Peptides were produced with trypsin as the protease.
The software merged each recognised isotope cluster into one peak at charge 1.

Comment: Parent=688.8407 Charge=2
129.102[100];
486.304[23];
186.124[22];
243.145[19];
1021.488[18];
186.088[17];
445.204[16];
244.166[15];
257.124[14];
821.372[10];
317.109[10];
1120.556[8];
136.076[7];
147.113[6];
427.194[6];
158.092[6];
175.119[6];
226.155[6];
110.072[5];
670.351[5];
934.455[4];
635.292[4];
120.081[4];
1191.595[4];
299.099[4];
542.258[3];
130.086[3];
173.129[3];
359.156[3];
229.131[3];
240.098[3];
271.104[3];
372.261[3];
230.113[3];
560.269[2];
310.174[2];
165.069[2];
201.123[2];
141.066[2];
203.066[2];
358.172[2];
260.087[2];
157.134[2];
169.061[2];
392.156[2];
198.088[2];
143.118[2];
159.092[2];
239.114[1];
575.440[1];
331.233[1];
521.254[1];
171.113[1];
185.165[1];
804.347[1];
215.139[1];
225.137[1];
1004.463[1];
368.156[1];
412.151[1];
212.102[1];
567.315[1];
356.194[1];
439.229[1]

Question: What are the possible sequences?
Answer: NAAVSLWNSC(+57.02)VR
Certainty: confident, 99%

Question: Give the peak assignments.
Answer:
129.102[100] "unassigned";
486.304[23] "unassigned";
186.124[22] "unassigned";
243.145[19] "unassigned";
1021.488[18] "y8";
186.088[17] "b2";
445.204[16] "unassigned";
244.166[15] "unassigned";
257.124[14] "b3";
821.372[10] "y6";
317.109[10] "unassigned";
1120.556[8] "y9";
136.076[7] "unassigned";
147.113[6] "unassigned";
427.194[6] "unassigned";
158.092[6] "a2";
175.119[6] "y1";
226.155[6] "unassigned";
110.072[5] "unassigned";
670.351[5] "unassigned";
934.455[4] "y7";
635.292[4] "y5";
120.081[4] "unassigned";
1191.595[4] "y10";
299.099[4] "unassigned";
542.258[3] "unassigned";
130.086[3] "unassigned";
173.129[3] "unassigned";
359.156[3] "unassigned";
229.131[3] "a3";
240.098[3] "b3-NH3";
271.104[3] "unassigned";
372.261[3] "unassigned";
230.113[3] "unassigned";
560.269[2] "unassigned";
310.174[2] "unassigned";
165.069[2] "unassigned";
201.123[2] "unassigned";
141.066[2] "unassigned";
203.066[2] "unassigned";
358.172[2] "unassigned";
260.087[2] "unassigned";
157.134[2] "unassigned";
169.061[2] "b2-NH3";
392.156[2] "unassigned";
198.088[2] "unassigned";
143.118[2] "unassigned";
159.092[2] "immonium W";
239.114[1] "b3-H2O";
575.440[1] "unassigned";
331.233[1] "unassigned";
521.254[1] "y4";
171.113[1] "unassigned";
185.165[1] "unassigned";
804.347[1] "y6-NH3";
215.139[1] "unassigned";
225.137[1] "unassigned";
1004.463[1] "y8-NH3";
368.156[1] "unassigned";
412.151[1] "unassigned";
212.102[1] "unassigned";
567.315[1] "unassigned";
356.194[1] "b4";
439.229[1] "unassigned"

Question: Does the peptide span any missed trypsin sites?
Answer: Zero.

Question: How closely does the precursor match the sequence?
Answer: By calculation the m/z is 688.8406, which means an error of +0.1 ppm.

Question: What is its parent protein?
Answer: non-specific serine/threonine protein kinase (LOC118273317, A0A9R0EN28, Spodoptera frugiperda), residues 451 to 462 (other genes whose proteins hold it: 1).

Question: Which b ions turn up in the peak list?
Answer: b2, b3 and b4.